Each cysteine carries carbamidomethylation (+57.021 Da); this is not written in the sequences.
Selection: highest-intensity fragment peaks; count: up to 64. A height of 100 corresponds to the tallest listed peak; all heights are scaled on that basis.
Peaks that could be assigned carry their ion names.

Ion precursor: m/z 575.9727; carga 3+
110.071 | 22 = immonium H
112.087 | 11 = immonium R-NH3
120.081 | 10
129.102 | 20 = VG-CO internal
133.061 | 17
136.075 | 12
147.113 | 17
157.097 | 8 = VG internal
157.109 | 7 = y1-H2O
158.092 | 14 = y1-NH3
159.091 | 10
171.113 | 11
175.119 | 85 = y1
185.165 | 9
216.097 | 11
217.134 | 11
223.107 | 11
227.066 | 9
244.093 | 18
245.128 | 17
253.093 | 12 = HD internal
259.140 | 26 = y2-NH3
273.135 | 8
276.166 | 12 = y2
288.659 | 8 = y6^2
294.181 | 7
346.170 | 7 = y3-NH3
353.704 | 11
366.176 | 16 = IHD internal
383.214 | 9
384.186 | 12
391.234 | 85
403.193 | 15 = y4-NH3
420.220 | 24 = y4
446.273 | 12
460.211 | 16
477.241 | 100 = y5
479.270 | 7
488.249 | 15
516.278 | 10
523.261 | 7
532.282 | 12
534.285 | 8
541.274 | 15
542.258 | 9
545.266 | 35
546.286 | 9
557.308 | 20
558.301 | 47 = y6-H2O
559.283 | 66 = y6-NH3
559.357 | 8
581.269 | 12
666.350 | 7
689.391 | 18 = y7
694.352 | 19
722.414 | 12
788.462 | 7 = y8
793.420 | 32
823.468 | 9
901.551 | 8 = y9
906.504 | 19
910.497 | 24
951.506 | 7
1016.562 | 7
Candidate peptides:
  DKSQ(deam)IHDIVLVGGSTR: 0.75
  DKSQIHDIVLVGGSTR isolated at M+1: 0.15
Protein match: Heat shock cognate 71 kDa protein (HSPA8, P11142)
Protein's organism: Homo sapiens
Observed mass: 1724.896 Da

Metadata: Sample species: Homo sapiens. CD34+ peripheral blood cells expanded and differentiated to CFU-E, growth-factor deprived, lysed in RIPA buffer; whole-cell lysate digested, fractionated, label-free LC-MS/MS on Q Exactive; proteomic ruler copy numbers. Experimental condition: strain: primary erythroid progenitor (CFU-E) cells; material: whole cell lysate; clinical group: healthy donor; treatment: unstimulated, growth factor deprived; method: label-free LC-MS/MS, Q Exactive. Frag. method: HCD.